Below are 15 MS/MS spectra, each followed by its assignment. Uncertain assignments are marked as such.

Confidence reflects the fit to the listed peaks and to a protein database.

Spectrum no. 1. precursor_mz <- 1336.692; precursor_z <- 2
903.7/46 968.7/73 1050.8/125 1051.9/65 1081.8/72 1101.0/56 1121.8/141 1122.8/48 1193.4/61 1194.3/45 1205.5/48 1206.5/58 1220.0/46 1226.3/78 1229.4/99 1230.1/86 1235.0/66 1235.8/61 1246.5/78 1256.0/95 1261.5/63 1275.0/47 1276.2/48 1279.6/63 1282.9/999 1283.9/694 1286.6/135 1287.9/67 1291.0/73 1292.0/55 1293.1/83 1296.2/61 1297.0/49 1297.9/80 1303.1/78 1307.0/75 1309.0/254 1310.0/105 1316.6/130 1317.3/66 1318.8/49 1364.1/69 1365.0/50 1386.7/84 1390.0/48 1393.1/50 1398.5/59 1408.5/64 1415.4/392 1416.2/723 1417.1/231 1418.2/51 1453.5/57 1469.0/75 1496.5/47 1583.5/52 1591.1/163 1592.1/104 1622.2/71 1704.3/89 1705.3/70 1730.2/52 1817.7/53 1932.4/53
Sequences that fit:
1. VDPEADIDIINLELAFSDIAQIEK isolated at M+1	85%
Modified residues: none
Bonds covered: 9 of 23
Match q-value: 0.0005
Precursor neutral mass: 2671.369 Da (M+1 peak)
Order not fixed by the main ion series: V1-D2, P3-I7, D8-I9, N11-L12, S17-K24
Peak annotations: 903.7 is y8 | 968.7 is b9 | 1050.8 is y9 | 1051.9 is y9 isotope | 1081.8 is b10 | 1121.8 is y10 | 1122.8 is y10 isotope | 1229.4 is y22++ | 1235.0 is y11 | 1235.8 is y11 isotope | 1291.0 is b12-H2O | 1309.0 is b12 | 1310.0 is b12 isotope | 1364.1 is y12 | 1365.0 is y12 isotope | 1591.1 is y14 | 1592.1 is y14 isotope | 1622.2 is b15 | 1704.3 is y15 | 1705.3 is y15 isotope | 1932.4 is y17

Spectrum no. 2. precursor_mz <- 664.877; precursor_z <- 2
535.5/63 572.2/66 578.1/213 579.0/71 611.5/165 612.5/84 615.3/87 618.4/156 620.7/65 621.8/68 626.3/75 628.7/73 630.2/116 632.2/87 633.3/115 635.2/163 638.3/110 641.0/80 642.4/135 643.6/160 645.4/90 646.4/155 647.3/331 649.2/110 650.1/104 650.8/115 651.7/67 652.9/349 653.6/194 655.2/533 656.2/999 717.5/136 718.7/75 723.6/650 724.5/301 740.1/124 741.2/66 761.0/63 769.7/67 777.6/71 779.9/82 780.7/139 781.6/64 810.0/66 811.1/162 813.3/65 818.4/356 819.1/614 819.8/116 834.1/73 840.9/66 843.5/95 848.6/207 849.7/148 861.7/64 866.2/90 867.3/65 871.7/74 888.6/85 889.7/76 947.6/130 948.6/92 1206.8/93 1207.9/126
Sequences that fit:
1. VPALVMVSTASPR isolated at M+1	45%
Precursor neutral mass: 1327.739 Da (M+1 peak)
Peak annotations: 611.5 is b6 | 612.5 is b6 isotope | 618.4 is y6 | 655.2 is p-H2O++ | 717.5 is y7 | 718.7 is y7 isotope | 848.6 is y8 | 947.6 is y9 | 948.6 is y9 isotope

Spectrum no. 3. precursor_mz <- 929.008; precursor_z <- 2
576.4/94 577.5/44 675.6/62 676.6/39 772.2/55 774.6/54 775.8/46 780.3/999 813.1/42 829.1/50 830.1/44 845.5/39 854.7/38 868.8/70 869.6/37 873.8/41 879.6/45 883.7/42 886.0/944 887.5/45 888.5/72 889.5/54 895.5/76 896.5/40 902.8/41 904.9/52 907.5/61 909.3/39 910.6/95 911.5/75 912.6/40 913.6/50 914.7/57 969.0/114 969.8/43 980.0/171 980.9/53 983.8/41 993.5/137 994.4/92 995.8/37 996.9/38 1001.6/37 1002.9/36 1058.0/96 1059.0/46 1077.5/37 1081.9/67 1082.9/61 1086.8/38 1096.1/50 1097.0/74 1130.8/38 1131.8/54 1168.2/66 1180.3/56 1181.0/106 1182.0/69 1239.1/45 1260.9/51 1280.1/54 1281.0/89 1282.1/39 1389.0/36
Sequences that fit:
1. IAAVLQEEQVVVDWQK isolated at M+2	30%
Precursor neutral mass: 1856.001 Da (M+2 peak)
Peak annotations: 576.4 is y4 | 577.5 is y4 isotope | 675.6 is y5 | 774.6 is y6 | 854.7 is b8 | 873.8 is y7 | 983.8 is y8-H2O | 1081.9 is b10 | 1130.8 is y9 | 1181.0 is b11 | 1182.0 is b11 isotope | 1280.1 is b12

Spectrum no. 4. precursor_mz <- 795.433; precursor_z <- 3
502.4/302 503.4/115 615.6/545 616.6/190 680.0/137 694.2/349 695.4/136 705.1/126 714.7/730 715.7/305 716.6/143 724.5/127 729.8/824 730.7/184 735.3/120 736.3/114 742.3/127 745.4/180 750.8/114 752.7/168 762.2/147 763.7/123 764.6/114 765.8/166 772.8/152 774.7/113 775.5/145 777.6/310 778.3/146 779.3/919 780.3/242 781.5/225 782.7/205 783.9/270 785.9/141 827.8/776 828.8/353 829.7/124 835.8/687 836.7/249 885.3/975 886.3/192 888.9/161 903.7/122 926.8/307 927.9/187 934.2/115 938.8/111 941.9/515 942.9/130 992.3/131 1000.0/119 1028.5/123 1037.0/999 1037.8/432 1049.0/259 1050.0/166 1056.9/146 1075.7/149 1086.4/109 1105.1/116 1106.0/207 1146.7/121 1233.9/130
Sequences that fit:
1. VLVPVADGTEEM[+15.9949]EAVIVIDVLR isolated at M+1	90%
Modified residues: oxidation on M12
Bonds covered: 10 of 21
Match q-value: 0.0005
Precursor neutral mass: 2383.277 Da (M+1 peak)
Order not fixed by the main ion series: V1-L2, P4-V5, A6-E13, D19-V20, L21-R22
Peak annotations: 502.4 is y4 | 503.4 is y4 isotope | 615.6 is y5 | 616.6 is y5 isotope | 694.2 is b13++ | 714.7 is y6 | 715.7 is y6 isotope | 729.8 is b14++ | 779.3 is b15++ | 827.8 is y7 | 828.8 is y7 isotope | 835.8 is b16++ | 885.3 is b17++ | 926.8 is y8 | 927.9 is y8 isotope | 938.8 is y17++ | 941.9 is b18++ | 1037.0 is y19++ | 1049.0 is b20++ | 1086.4 is y20++

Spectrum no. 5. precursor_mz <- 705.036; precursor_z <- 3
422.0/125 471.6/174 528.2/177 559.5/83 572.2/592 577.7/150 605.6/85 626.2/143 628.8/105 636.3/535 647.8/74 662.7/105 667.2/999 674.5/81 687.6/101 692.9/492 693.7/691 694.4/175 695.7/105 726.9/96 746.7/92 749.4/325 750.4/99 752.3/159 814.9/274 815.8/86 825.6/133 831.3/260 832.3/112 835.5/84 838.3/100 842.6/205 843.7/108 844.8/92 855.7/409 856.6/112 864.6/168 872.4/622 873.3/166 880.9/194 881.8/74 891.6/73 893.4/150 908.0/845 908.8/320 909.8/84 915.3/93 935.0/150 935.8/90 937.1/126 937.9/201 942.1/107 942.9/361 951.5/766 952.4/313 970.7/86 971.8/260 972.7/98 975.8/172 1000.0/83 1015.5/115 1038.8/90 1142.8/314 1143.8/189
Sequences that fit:
1. NPSADMLLKPEELDADLIK isolated at M+1	98%
Modified residues: none
Bonds covered: 8 of 18
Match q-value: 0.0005
Precursor neutral mass: 2112.086 Da (M+1 peak)
Order not fixed by the main ion series: N1-S3, D5-M6, P10-L13, A15-K19
Peak annotations: 559.5 is y5 | 572.2 is y10++ | 636.3 is y11++ | 674.5 is y6 | 692.9 is y12++ | 749.4 is y13++ | 872.4 is y15++ | 908.0 is y16++ | 1142.8 is y10 | 1143.8 is y10 isotope

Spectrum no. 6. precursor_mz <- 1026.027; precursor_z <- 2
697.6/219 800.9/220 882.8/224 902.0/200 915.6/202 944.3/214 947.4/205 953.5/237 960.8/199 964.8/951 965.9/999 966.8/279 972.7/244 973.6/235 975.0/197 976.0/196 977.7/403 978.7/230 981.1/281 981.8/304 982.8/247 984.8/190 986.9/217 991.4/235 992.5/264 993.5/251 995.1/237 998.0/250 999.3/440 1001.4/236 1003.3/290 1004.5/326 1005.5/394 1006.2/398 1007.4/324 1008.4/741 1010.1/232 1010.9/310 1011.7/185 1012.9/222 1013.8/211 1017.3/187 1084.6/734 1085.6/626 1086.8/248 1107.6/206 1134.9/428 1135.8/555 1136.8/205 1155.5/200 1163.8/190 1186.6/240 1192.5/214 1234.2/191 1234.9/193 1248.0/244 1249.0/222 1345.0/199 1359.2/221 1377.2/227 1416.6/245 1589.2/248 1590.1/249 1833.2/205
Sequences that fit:
1. SAEEAADQLGLPVAGIHWGK isolated at M+2	25%
Precursor neutral mass: 2050.039 Da (M+2 peak)
Peak annotations: 697.6 is y6 | 915.6 is b9 | 964.8 is y9 | 972.7 is b10 | 981.8 is y19++ | 1134.9 is y11 | 1248.0 is y12 | 1249.0 is y12 isotope

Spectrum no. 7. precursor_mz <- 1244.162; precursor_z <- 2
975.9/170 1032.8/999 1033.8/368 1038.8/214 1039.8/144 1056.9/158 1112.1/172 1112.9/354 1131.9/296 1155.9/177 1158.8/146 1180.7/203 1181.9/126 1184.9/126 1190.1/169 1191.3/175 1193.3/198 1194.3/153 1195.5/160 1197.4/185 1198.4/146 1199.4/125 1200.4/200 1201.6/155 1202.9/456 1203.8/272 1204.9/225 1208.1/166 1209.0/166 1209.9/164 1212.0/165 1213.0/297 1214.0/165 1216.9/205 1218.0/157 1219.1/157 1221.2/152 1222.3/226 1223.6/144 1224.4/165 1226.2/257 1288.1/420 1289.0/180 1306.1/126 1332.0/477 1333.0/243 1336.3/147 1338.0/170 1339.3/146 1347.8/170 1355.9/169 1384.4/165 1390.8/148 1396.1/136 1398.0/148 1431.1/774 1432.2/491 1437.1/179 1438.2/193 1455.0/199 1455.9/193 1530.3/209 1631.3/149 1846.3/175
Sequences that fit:
1. IEVLWNTTVVEAVGNESGSLAGLK isolated at M+1	90%
Modified residues: none
Bonds covered: 7 of 23
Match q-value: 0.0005
Precursor neutral mass: 2486.309 Da (M+1 peak)
Order not fixed by the main ion series: I1-W5, N6-V9, N15-K24
Peak annotations: 975.9 is y10 | 1032.8 is y11 | 1033.8 is y11 isotope | 1038.8 is b9-H2O | 1056.9 is b9 | 1131.9 is y12 | 1155.9 is b10 | 1184.9 is y13-H2O | 1202.9 is y13 | 1203.8 is y13 isotope | 1332.0 is y14 | 1333.0 is y14 isotope | 1338.0 is b12-H2O | 1431.1 is y15 | 1432.2 is y15 isotope | 1437.1 is b13-H2O | 1438.2 is b13-H2O isotope | 1455.0 is b13 | 1455.9 is b13 isotope | 1846.3 is y19

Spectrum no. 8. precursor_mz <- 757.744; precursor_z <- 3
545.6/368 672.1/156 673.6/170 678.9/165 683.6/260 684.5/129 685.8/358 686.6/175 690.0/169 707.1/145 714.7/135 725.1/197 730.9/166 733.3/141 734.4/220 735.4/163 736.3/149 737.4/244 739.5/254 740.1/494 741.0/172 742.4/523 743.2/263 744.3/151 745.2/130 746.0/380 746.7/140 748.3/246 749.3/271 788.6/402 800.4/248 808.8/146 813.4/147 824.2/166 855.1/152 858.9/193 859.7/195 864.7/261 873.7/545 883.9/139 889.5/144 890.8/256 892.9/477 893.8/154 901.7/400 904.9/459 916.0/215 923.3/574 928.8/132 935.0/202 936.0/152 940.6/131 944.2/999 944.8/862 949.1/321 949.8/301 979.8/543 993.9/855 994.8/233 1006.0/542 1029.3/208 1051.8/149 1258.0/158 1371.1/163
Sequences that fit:
1. ADVVGLW[+31.9898]ALHYLLDQGLLSR	80%
Precursor neutral mass: 2270.210 Da
Peak annotations: 545.6 is y5 | 673.6 is y6 | 685.8 is b12++ | 714.7 is y12++ | 742.4 is b13++ | 788.6 is y7 | 800.4 is b14++ | 892.9 is b16++ | 901.7 is y8 | 916.0 is y15++ | 944.2 is y16++ | 949.1 is b17++ | 993.9 is y17++ | 1006.0 is b18++

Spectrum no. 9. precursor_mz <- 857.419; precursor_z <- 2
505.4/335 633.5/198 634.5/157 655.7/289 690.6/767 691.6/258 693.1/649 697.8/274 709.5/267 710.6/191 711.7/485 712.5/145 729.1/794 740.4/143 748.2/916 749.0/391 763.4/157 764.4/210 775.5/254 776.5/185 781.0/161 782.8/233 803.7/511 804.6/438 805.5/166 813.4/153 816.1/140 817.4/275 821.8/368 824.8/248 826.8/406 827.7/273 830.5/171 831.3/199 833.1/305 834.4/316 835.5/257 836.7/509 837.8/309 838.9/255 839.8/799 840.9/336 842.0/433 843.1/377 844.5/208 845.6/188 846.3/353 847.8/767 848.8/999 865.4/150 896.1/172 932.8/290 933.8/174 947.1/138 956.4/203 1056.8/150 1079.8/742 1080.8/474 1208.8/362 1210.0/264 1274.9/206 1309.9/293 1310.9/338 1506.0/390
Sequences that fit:
1. AFGQTEFELGKENSR isolated at M+1	99%
Modified residues: none
Bonds covered: 9 of 14
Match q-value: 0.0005
Precursor neutral mass: 1712.823 Da (M+1 peak)
Order not fixed by the main ion series: G3-Q4, K11-R15
Peak annotations: 505.4 is y4 or b5 | 633.5 is y5 | 634.5 is b6 | 655.7 is y11++ | 690.6 is y6 | 691.6 is y6 isotope | 748.2 is y13++ | 763.4 is b7-H2O | 803.7 is y7 | 821.8 is y14++ | 847.8 is p-H2O++ | 932.8 is y8 | 933.8 is y8 isotope | 1079.8 is y9 | 1080.8 is y9 isotope | 1208.8 is y10 | 1309.9 is y11

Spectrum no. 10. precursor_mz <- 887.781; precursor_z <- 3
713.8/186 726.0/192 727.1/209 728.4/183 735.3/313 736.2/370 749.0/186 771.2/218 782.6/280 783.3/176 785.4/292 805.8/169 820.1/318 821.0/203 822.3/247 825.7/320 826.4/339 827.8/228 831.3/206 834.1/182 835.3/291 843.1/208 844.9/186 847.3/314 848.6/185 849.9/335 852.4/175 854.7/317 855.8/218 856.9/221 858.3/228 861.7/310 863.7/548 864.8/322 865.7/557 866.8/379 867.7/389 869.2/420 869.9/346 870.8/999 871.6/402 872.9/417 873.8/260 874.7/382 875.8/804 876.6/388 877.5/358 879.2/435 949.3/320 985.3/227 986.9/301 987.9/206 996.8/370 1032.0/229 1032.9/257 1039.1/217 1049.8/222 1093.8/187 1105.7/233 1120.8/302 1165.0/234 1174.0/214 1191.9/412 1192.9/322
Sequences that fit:
1. SVQHFAAEHIAPHAATIDATNSFPK isolated at M+1	95%
Modified residues: none
Bonds covered: 10 of 24
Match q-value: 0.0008
Precursor neutral mass: 2660.321 Da (M+1 peak)
Order not fixed by the main ion series: S1-Q3, H4-F5, A6-E8, P12-H13, I17-D18, A19-K25
Peak annotations: 713.8 is b13++ | 771.2 is y15++ | 827.8 is y16++ | 835.3 is b16++ | 870.8 is b8 | 871.6 is b8 isotope | 949.3 is b18++ | 1032.0 is y20++ | 1093.8 is y10 | 1120.8 is b10 | 1165.0 is y11 or y22-H2O++ | 1174.0 is y22++ | 1191.9 is b11 | 1192.9 is b11 isotope

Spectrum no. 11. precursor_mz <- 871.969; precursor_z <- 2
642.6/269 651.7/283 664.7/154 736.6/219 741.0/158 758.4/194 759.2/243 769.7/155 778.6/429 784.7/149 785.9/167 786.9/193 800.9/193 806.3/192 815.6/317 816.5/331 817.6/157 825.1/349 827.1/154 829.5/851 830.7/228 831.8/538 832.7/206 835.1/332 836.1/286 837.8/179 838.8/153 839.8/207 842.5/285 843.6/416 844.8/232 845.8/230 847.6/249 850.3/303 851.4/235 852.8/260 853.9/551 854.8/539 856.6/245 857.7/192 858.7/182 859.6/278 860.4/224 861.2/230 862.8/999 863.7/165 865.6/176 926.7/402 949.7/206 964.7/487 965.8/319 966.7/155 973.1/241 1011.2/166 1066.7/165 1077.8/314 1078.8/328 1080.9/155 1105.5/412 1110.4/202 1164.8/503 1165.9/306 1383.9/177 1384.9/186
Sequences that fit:
1. ILVDHSIVETFAQGGR isolated at M+1	99%
Modified residues: none
Bonds covered: 6 of 15
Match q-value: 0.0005
Precursor neutral mass: 1741.923 Da (M+1 peak)
Order not fixed by the main ion series: I1-D4, T10-R16
Peak annotations: 651.7 is y12++ | 736.6 is y7 | 778.6 is b7 | 847.6 is y8-H2O | 862.8 is p-H2O++ | 865.6 is y8 | 964.7 is y9 | 965.8 is y9 isotope | 1077.8 is y10 | 1164.8 is y11 | 1165.9 is y11 isotope

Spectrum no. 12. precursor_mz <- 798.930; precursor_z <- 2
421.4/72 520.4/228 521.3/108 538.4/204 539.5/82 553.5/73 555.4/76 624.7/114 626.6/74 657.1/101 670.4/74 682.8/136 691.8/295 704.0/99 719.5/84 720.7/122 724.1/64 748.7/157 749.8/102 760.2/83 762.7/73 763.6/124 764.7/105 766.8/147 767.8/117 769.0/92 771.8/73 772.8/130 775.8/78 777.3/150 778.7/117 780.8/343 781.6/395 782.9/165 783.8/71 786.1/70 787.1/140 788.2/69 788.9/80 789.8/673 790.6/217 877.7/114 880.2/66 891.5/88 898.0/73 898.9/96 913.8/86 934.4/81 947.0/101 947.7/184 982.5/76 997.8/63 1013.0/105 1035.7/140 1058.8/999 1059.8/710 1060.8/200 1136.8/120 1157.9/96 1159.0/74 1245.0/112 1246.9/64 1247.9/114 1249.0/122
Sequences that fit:
1. VDHSVPIEITVGAMK isolated at M+1	98%
Modified residues: none
Bonds covered: 7 of 14
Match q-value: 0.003
Precursor neutral mass: 1595.845 Da (M+1 peak)
Order not fixed by the main ion series: V1-D2, P6-I7, I9-G12, A13-K15
Peak annotations: 421.4 is b4-H2O | 520.4 is b5-H2O | 521.3 is b5-H2O isotope | 538.4 is b5 | 539.5 is b5 isotope | 691.8 is y13++ | 719.5 is y7 | 748.7 is b7 | 789.8 is p-H2O++ | 877.7 is b8 | 1058.8 is y10 | 1059.8 is y10 isotope | 1157.9 is y11 | 1159.0 is y11 isotope | 1245.0 is y12 | 1247.9 is b12

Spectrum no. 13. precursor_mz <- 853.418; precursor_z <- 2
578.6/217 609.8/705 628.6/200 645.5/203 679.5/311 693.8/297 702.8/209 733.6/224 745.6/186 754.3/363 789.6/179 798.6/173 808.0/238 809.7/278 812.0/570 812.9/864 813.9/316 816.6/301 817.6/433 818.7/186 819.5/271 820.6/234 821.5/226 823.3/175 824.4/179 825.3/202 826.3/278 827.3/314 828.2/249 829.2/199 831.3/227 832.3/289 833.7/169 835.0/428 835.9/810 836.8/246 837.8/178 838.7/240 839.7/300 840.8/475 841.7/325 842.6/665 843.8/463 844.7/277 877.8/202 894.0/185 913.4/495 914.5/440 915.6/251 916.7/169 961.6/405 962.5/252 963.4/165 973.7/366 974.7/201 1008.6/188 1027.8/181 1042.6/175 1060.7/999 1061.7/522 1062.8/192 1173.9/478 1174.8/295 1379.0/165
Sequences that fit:
1. VVEGFLSMYTASDASK isolated at M+1	85%
Modified residues: none
Bonds covered: 7 of 15
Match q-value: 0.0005
Precursor neutral mass: 1704.821 Da (M+1 peak)
Order not fixed by the main ion series: E3-F5, A11-K16
Peak annotations: 578.6 is y6 | 645.5 is b6 | 679.5 is y7 | 754.3 is y14++ | 842.6 is y8 | 973.7 is y9 | 974.7 is y9 isotope | 1060.7 is y10 | 1061.7 is y10 isotope | 1173.9 is y11 | 1174.8 is y11 isotope

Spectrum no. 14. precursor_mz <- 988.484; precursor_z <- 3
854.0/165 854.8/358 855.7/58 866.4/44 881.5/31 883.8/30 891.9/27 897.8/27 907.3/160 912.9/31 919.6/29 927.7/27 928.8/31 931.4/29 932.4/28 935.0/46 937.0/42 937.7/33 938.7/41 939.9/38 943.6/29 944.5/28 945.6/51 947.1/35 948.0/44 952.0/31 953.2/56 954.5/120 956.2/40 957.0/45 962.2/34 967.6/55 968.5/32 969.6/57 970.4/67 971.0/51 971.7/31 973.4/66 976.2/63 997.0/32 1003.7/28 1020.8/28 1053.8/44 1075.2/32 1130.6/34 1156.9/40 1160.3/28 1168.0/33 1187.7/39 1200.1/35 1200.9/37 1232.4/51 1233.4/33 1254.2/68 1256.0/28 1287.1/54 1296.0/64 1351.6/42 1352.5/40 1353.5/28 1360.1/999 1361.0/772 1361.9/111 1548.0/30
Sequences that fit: not identified
Precursor neutral mass: 2962.430 Da

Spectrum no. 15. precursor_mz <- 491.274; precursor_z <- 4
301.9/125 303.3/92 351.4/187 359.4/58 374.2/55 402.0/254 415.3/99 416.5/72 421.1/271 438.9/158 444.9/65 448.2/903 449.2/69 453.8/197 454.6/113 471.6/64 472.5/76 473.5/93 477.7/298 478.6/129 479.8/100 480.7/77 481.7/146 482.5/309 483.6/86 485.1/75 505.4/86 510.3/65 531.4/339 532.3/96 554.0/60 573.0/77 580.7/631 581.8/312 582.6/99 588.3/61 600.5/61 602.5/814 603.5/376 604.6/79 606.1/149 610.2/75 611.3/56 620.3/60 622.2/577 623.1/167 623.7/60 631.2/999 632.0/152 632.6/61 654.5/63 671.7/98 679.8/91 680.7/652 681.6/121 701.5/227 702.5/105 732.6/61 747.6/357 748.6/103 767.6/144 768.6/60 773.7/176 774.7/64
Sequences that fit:
1. SLDDHKPLPGVTVADIGVK isolated at M+1	99%
Modified residues: none
Bonds covered: 7 of 18
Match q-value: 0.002
Precursor neutral mass: 1961.067 Da (M+1 peak)
Order not fixed by the main ion series: S1-L8, P9-V11, G17-K19
Peak annotations: 301.9 is y6++ | 303.3 is y3 | 351.4 is y7++ | 402.0 is y8++ | 453.8 is b8++ | 531.4 is y5 | 532.3 is y5 isotope | 580.7 is b11++ | 602.5 is y6 | 603.5 is y6 isotope | 622.2 is b12-H2O++ | 631.2 is b12++ | 680.7 is b13++ | 701.5 is y7 | 702.5 is y7 isotope | 773.7 is b15++

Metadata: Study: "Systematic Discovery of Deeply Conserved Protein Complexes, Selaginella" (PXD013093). The sample was taken from Selaginella moellendorffii. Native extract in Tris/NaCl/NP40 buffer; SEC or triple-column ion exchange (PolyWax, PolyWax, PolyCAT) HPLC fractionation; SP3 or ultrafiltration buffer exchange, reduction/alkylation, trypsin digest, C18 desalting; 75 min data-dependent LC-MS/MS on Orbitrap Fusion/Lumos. For digestion, trypsin was used. Instrument for these spectra: Orbitrap Fusion Lumos. Fragment m/z values are accurate only to about 0.5.